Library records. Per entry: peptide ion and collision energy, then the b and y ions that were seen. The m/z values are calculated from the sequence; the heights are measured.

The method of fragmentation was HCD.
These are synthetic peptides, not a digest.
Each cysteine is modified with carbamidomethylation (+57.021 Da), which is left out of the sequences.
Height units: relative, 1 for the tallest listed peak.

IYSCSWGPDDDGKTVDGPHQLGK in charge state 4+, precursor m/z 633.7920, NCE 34
147.113|0.478 y1+
159.113|0.195 y3++
204.134|0.560 y2+
277.155|0.623 b2+
317.218|0.270 y3+
340.198|0.145 y6++
368.709|0.415 y7++
445.277|0.152 y4+
451.237|0.106 y13+++
526.280|0.152 y10++
560.273|0.308 y16+++
579.280|0.379 y17+++
582.336|0.119 y5+
618.838|0.149 y12++
641.306|0.147 y18+++
733.865|0.166 y14++
736.410|0.875 y7+
791.379|0.385 y15++
839.905|0.476 y16++
851.437|0.417 y8+
868.416|1.000 y17++
950.505|0.192 y9+
961.456|0.260 y18++
1004.972|0.280 y19++
1051.553|0.282 y10+

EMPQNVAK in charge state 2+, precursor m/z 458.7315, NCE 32
147.113|0.144 y1+
218.150|0.087 y2+
261.090|0.051 b2+
317.218|0.036 y3+
328.690|1.000 y6++
394.210|0.023 y7++
431.261|0.168 y4+
559.320|0.128 y5+
656.373|0.863 y6+
770.350|0.006 b7+
787.413|0.007 y7+

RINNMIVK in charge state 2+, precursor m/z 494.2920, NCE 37
147.113|0.476 y1+
246.181|0.192 y2+
249.643|0.041 b4++
315.163|0.021 b5++
359.265|0.015 y3+
384.235|0.059 b3+
498.278|1.000 b4+
629.319|0.842 b5+
742.403|0.512 b6+
841.471|0.125 b7+

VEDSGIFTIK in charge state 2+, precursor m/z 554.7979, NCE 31
147.113|0.098 y1+
229.118|0.613 b2+
260.197|0.082 y2+
311.202|0.002 y5++
344.145|0.107 b3+
361.245|0.189 y3+
383.229|0.011 y7++
431.177|0.011 b4+
508.313|0.274 y4+
621.397|0.044 y5+
678.419|0.159 y6+
765.451|0.280 y7+
849.399|0.002 b8+
880.477|1.000 y8+
1009.520|0.392 y9+

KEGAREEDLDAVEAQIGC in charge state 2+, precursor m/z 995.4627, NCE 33
179.048|0.574 y1+
236.070|0.826 y2+
258.145|0.041 b2+
315.166|0.008 b3+
349.154|0.383 y3+
386.203|0.009 b4+
477.213|0.077 y4+
514.754|0.062 b9++
542.305|0.044 b5+
548.250|0.042 y5+
572.267|0.370 b10++
607.786|1.000 b11++
657.320|0.690 b12++
671.347|0.036 b6+
677.292|0.020 y6+
721.842|0.670 b13++
757.360|0.427 b14++
800.390|0.082 b7+
821.389|0.265 b15++
877.931|0.044 b16++
906.442|0.015 b17++
915.417|0.320 b8+
1028.501|0.106 b9+
1143.528|0.465 b10+
1214.565|0.322 b11+
1313.633|0.280 b12+
1442.676|0.283 b13+
1513.713|0.210 b14+
1641.771|0.162 b15+
1732.781|0.013 y16+
1754.856|0.009 b16+
1811.877|0.011 b17+
1861.823|0.008 y17+

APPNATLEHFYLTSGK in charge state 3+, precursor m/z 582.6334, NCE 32
147.113|0.063 y1+
169.097|0.308 b2+
204.134|0.097 y2+
291.166|0.155 y3+
380.193|0.018 b4+
392.214|0.169 y4+
476.748|0.080 y8++
505.298|0.109 y5+
541.269|0.011 y9++
597.811|0.036 y10++
648.335|0.075 y11++
668.361|0.193 y6+
683.854|0.143 y12++
740.875|0.190 y13++
771.883|0.011 b14++
789.402|1.000 y14++
815.430|0.193 y7+
837.928|0.052 y15++
952.489|0.149 y8+
1081.531|0.139 y9+
1194.615|0.084 y10+
1295.663|0.080 y11+
1366.700|0.058 y12+
1480.743|0.009 y13+

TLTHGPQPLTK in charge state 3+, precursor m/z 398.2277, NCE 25
147.113|0.065 y1+
215.139|0.166 b2+
227.126|0.003 b4++
229.652|0.086 y4++
248.160|0.153 y2+
316.187|0.003 b3+
342.208|0.023 y6++
361.245|0.038 y3+
368.193|0.039 b7++
370.719|0.019 y7++
416.719|0.033 b8++
439.248|0.308 y8++
453.246|0.011 b4+
458.297|0.518 y4+
473.261|0.010 b9++
489.772|1.000 y9++
510.267|0.023 b5+
546.314|0.313 y10++
586.356|0.005 y5+
607.320|0.015 b6+
683.409|0.095 y6+
735.378|0.057 b7+
740.430|0.396 y7+
832.431|0.016 b8+
877.489|0.023 y8+
945.515|0.004 b9+